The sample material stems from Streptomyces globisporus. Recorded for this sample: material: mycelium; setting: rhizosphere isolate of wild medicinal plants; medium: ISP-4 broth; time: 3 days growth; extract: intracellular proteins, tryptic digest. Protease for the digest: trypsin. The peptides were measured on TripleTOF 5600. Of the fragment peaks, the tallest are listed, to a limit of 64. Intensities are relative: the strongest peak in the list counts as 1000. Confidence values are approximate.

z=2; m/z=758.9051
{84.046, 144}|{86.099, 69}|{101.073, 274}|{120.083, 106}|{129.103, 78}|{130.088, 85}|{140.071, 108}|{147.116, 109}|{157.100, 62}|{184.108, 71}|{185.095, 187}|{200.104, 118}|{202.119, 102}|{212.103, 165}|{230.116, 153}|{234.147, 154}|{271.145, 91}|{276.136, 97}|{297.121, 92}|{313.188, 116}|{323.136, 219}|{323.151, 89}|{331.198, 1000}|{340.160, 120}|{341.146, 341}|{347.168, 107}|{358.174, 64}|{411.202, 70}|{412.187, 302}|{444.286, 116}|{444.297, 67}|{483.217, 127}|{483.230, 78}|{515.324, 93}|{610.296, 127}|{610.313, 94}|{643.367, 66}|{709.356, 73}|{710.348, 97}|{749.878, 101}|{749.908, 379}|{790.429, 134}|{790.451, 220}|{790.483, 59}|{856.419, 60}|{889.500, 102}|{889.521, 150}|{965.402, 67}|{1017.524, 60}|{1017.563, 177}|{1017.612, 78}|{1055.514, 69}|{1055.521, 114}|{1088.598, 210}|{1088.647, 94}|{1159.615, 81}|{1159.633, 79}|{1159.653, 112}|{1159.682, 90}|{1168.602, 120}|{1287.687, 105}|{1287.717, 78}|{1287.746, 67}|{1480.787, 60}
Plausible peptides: {"QTQAAQVFQALPSK": 0.99}
Modifications: none
Precursor mass error: -5.9 ppm
Explained intensity: 73%
Bond coverage: 11 of 13
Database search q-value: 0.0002
Neutral mass: 1515.796 Da
Peak identities: 147.116 y1 +K; 234.147 y2 +S; 331.198 y3 +P; 444.286 y4 +L; 515.324 y5 +A; 790.451 y7 +FQ; 889.521 y8 +V; 1017.563 y9 +Q; 1088.598 y10 +A; 1159.653 y11 +A; 1287.717 y12 +Q; 230.116 b2 +QT; 358.174 b3 +Q; 129.103 y1-H2O; 130.088 y1-NH3; 313.188 y3-H2O; 212.103 b2-H2O; 340.160 b3-H2O; 341.146 b3-NH3; 411.202 b4-H2O; 412.187 b4-NH3; 483.217 b5-NH3; 610.296 b6-H2O; 709.356 b7-H2O; 710.348 b7-NH3; 856.419 b8-H2O; 1055.521 b10-H2O; 1168.602 b11-H2O; 101.073 a1; 202.119 a2; 749.908 p-H2O^2+; 157.100 int. PS-CO; 185.095 int. PS; 200.104 int. QA; 276.136 int. FQ; 84.046 Q-NH3 immonium; 86.099 L/I immonium; 120.083 F immonium